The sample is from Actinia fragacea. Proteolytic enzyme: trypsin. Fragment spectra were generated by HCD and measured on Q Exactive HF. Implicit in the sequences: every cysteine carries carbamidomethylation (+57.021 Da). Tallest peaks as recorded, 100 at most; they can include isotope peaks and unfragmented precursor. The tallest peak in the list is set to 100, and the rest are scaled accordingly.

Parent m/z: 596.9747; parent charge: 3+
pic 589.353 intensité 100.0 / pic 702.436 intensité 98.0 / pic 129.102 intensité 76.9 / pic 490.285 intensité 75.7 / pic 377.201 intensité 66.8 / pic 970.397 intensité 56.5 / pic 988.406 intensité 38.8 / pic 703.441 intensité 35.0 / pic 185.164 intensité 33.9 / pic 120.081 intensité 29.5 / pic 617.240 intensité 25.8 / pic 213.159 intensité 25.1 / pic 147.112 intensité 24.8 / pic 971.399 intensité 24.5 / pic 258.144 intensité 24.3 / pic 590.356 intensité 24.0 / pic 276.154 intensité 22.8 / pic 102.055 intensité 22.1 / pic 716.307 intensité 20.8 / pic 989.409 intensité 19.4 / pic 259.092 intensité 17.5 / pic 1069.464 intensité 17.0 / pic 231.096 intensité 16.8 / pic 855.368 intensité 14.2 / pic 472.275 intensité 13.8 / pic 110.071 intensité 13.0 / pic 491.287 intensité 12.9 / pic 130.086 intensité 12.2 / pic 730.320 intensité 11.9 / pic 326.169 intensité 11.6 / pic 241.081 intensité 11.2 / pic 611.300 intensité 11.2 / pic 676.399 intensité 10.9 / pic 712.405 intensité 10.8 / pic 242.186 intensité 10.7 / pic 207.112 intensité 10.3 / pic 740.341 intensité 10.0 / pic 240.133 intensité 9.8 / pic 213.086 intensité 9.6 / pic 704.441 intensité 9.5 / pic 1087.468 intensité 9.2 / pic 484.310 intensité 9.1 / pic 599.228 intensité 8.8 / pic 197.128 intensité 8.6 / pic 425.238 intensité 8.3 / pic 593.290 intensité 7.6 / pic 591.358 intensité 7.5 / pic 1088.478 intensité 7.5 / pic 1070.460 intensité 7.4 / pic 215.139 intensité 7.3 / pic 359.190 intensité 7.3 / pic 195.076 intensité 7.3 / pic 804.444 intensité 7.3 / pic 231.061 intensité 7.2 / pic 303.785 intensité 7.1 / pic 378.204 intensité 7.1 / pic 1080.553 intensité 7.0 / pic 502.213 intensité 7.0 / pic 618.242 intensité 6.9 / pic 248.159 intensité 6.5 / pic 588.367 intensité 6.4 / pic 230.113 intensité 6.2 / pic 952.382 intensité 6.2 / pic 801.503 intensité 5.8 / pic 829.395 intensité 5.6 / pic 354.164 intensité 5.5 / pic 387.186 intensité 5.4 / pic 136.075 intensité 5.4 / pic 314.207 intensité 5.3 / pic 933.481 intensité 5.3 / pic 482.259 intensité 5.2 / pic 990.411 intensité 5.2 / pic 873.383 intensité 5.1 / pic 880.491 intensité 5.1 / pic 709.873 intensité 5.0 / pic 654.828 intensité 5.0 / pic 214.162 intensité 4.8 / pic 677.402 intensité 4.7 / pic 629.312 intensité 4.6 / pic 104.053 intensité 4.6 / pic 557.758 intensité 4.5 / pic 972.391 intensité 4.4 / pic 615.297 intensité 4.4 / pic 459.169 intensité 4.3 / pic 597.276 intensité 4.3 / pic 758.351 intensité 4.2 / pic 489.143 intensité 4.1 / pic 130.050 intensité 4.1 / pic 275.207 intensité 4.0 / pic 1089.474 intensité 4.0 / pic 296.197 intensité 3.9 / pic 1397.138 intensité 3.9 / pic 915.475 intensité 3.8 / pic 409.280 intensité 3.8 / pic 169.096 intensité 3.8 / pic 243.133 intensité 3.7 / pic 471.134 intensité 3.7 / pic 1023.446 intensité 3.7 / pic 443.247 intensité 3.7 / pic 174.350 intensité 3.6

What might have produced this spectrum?
EEIKEEDDVLVLTEK
Posterior probability: 99%
Alternative assignments: none

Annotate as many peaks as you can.
147.11: y1, 276.15: y2, 377.20: y3, 490.29: y4, 589.35: y5, 702.44: y6, 801.50: y7, 259.09: b2, 629.31: b5, 758.35: b6, 873.38: b7, 988.41: b8, 1087.47: b9, 129.10: y1-H2O, 130.09: y1-NH3, 258.14: y2-H2O, 359.19: y3-H2O, 472.28: y4-H2O, 241.08: b2-H2O, 354.16: b3-H2O, 482.26: b4-H2O, 611.30: b5-H2O, 740.34: b6-H2O, 855.37: b7-H2O, 970.40: b8-H2O, 1069.46: b9-H2O, 102.06: a1, 231.10: a2, 185.16: int VL-CO, 197.13: int LT-H2O, 213.16: int VL, 215.14: int LT, 231.06: int DD, 242.19: int IK, 243.13: int EI, 296.20: int VLT-H2O, 314.21: int VLT, 387.19: int KEE, 443.25: int VLTE, 459.17: int EDDV, 489.14: int EEDD, 502.21: int KEED, 214.16: int VL 13C, 378.20: y3 13C, 491.29: y4 13C, 590.36: y5 13C, 591.36: y5 13C2, 703.44: y6 13C, 704.44: y6 13C2, 971.40: b8-H2O 13C, 989.41: b8 13C, 990.41: b8 13C2, 1070.46: b9-H2O 13C, 1088.48: b9 13C, 1089.47: b9 13C2

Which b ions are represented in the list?
b2, b5, b6, b7, b8 and b9.

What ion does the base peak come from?
m/z 589.353 = y5; the last 5 residues (VLTEK), charge 1+.